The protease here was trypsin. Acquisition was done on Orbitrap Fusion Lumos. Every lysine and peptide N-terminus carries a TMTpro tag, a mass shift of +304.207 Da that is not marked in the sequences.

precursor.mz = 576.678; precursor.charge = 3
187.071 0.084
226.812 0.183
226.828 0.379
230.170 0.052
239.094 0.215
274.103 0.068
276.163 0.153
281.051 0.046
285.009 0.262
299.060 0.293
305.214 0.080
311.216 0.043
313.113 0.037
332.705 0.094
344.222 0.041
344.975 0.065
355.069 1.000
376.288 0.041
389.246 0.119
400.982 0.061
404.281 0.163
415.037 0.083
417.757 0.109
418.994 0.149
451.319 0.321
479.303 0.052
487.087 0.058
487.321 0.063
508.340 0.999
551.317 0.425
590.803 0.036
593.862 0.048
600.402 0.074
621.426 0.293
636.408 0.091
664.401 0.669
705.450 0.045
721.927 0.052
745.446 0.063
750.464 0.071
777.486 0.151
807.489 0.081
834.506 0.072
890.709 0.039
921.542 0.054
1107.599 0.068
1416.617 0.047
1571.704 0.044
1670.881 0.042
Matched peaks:
- 451.319: y1 +K
- 508.340: y2 +G
- 621.426: y3 +L
- 311.216: y3^2
- 750.464: y4 +E
- 807.489: y5 +G
- 404.281: b1 +V
- 551.317: b2 +M(ox)
- 664.401: b3 +L
- 777.486: b4 +L
- 834.506: b5 +G
- 921.542: b6 +S
- 1107.599: b8 +GE
- 487.321: b2-CH4SO
- 600.402: b3-CH4SO
- 376.288: a1
- 636.408: a3
- 187.071: int(GE)
- 274.103: int(SGE)
- 305.214: cleaved tag
Peptide matches:
#1 VM(ox)LLGSGELGK, probability 0.99
Modifications: oxidation on M2
Molecular formula: C64[13C]14H136N14[15N]4O22S
Theoretical neutral mass: 1727.0148 Da
Matched intensity: 50%
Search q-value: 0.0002
Observed mass: 1727.012 Da
Order not shown by the fragments: none